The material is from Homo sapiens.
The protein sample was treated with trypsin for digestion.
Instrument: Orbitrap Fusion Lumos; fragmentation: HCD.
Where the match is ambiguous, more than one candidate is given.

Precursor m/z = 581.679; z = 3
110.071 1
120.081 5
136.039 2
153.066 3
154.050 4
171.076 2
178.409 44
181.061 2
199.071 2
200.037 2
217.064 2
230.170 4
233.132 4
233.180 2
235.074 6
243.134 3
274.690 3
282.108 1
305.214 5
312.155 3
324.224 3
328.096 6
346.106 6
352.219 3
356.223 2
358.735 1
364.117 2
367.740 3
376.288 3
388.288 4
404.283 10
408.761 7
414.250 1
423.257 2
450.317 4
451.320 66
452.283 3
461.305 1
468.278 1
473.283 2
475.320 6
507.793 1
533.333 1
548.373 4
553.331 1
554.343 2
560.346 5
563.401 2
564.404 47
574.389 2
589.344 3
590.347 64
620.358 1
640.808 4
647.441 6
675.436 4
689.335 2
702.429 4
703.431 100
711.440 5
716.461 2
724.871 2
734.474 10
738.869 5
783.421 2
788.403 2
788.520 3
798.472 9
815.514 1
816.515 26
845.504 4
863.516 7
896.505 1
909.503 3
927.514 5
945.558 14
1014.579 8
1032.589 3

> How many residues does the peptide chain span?
Residues: 10.

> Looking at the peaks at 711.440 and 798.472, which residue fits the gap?
The gap comes to 87.032. The residue that fits is serine (S), residue mass 87.032.

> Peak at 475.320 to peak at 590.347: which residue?
The spacing of 115.027 matches aspartate (D), whose residue mass is 115.027.

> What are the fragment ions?
internal SM[Oxidation]-H2O (217.064), internal SM[Oxidation] (235.074), internal IE (243.134), intact tag (305.214), y3-CH4SO 2+ (324.224), internal ESM[Oxidation]-H2O (346.106), y3 2+ (356.223), internal ESM[Oxidation] (364.117), a1 (376.288), b1 (404.283), y1 (451.320), b2 (475.320), precursor-CH4SO 3+ (560.346), y2 (564.404), b3 (590.347), y3-CH4SO (647.441), a4 (675.436), b4 (703.431), y3 (711.440), y4-CH4SO (734.474), a5 (788.520), y4 (798.472), b5 (816.515), y5-CH4SO (863.516), y5-H2O (909.503), y5 (927.514), b6 (945.558), b7-H2O (1014.579), b7 (1032.589)

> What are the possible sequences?
[TMTpro]-VADLIESM[Oxidation]LK[TMTpro] (99%)

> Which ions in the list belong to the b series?
b1, b2, b3, b4, b5, b6 and b7.

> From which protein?
L-lactate dehydrogenase B chain (LDHB, P07195), residues 257 to 266.

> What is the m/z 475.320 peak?
Assignment for m/z 475.320: b2, i.e. the first 2 residues (VA), charge 1+.

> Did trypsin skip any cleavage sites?
Count: 0.